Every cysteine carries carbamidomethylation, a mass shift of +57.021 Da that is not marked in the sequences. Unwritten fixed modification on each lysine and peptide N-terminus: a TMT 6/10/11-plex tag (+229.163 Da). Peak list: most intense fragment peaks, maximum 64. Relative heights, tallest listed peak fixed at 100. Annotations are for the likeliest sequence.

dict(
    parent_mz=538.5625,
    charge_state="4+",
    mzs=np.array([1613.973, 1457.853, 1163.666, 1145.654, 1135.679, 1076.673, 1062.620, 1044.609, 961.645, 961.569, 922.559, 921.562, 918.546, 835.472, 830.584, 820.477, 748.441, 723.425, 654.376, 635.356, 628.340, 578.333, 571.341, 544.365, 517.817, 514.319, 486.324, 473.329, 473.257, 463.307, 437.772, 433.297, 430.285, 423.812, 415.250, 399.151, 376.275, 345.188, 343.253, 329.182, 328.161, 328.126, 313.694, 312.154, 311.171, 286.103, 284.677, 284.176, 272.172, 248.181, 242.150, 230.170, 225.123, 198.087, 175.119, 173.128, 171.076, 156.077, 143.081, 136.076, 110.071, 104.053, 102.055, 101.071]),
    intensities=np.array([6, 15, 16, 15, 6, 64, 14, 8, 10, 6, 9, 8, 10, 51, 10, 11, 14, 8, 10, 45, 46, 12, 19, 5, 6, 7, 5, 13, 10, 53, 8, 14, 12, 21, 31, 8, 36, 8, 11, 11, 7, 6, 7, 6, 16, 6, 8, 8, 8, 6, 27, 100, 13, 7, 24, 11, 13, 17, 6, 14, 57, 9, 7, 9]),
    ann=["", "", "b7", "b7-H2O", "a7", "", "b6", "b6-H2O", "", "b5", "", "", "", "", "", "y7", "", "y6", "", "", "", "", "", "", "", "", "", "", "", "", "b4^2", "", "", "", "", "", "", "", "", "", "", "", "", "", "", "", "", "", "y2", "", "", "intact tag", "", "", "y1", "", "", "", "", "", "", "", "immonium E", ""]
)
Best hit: KASESTTPAPPTPRPR
Estimated confidence: 0.90
Lower-ranked matches: none
Molecular formula: C88[13C]8H161N25[15N]2O28; Bonds covered: 8 of 15; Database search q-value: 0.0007; Protein match: MICAL-like protein 1 (MICALL1, Q8N3F8); Observed mass: 2150.221 Da

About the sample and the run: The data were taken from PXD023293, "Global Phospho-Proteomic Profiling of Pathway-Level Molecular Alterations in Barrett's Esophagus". Sampled organism(s): Homo sapiens. Proteins were proteolysed with trypsin. Recorded on Q Exactive HF-X. Peaks come from MaxQuant's processed lists, in which most multiply charged fragments are given as 1+.